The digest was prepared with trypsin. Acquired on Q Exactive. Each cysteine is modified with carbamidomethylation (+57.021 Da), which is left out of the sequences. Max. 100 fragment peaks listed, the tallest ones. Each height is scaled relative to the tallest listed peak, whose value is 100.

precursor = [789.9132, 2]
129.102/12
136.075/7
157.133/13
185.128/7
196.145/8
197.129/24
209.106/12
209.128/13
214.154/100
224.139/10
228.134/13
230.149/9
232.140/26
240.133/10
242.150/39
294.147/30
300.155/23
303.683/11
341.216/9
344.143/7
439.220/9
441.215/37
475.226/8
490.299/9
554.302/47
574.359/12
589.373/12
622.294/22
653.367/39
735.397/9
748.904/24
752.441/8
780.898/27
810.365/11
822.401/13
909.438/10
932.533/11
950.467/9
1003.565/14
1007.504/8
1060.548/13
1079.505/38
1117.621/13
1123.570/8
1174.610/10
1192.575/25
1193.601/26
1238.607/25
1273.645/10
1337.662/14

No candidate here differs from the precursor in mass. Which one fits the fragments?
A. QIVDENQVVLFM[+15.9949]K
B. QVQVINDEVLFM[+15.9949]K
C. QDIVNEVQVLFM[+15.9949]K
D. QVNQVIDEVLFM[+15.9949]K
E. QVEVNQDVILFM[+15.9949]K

QIVDENQVVLFM[+15.9949]K, candidate A. Series b and y, matched ions: 10 for A, 5 for B, 5 for C, 5 for D and 5 for E.

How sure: confident
Peaks accounted for:
  129.102 y1-H2O+
  214.154 a2+
  224.139 b2-H2O+
  228.134 internal-QV
  230.149 y2-CH4SO+
  242.150 b2+
  294.147 y2+
  341.216 b3+
  344.143 internal-VDE
  439.220 b4-NH3+
  441.215 y3+
  490.299 y4-CH4SO+
  554.302 y4+
  589.373 y5-CH4SO+
  653.367 y5+
  735.397 y6-NH3+
  752.441 y6+
  780.898 precursor-H2O++
  810.365 b7-NH3+
  909.438 b8-NH3+
  1007.504 b9-H2O+
  1123.570 y9+
  1174.610 y10-CH4SO+
  1238.607 y10+
  1337.662 y11+